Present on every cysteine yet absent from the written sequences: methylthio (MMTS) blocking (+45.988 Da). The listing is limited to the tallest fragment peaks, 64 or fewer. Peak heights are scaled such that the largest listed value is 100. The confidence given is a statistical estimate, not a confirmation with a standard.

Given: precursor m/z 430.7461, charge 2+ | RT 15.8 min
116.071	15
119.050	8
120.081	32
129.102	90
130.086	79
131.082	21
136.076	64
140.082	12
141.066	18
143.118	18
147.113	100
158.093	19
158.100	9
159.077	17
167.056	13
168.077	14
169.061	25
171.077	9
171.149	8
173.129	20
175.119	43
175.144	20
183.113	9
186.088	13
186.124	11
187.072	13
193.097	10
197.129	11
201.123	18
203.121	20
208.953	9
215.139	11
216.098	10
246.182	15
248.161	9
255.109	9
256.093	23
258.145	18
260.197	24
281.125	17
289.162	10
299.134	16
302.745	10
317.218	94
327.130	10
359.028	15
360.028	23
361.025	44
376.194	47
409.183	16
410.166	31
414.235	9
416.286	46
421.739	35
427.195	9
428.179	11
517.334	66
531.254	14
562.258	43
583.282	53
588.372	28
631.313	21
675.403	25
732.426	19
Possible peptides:
* QGSATVGLK | fairly confident
Molecular formula: C36H65N11O13; Calculated mass: 859.4763 Da; Precursor error: +1.5 ppm; Intensity explained: 58%; Residues whose order the peaks leave open: none
Peaks accounted for: {"y1-H2O": 129.102, "y1-NH3": 130.086, "internal SA-CO": 131.082, "internal SA-H2O": 141.066, "y1": 147.113, "a2": 158.093, "internal SA": 159.077, "b2-H2O": 168.077, "b2-NH3": 169.061, "internal TV-CO": 173.129, "internal TV-H2O": 183.113, "b2": 186.088, "internal TV": 201.123, "internal GSA": 216.098, "b3-H2O": 255.109, "b3-NH3": 256.093, "internal TVG": 258.145, "y2": 260.197, "y3": 317.218, "b4-NH3": 327.130, "y4": 416.286, "precursor-H2O²⁺": 421.739, "b5-H2O": 427.195, "b5-NH3": 428.179, "y5": 517.334, "b7-H2O": 583.282, "y6": 588.372, "y7": 675.403, "y8": 732.426}

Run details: Species listed for the study: Caenorhabditis elegans and Homo sapiens. The sample: strain: HEK293; material: cells; genotype: HA::AdipoR2 stable expression; extract: anti-HA immunoprecipitate; method: Q Exactive HF, HCD. enzyme=trypsin. Ion dissociation was performed by HCD.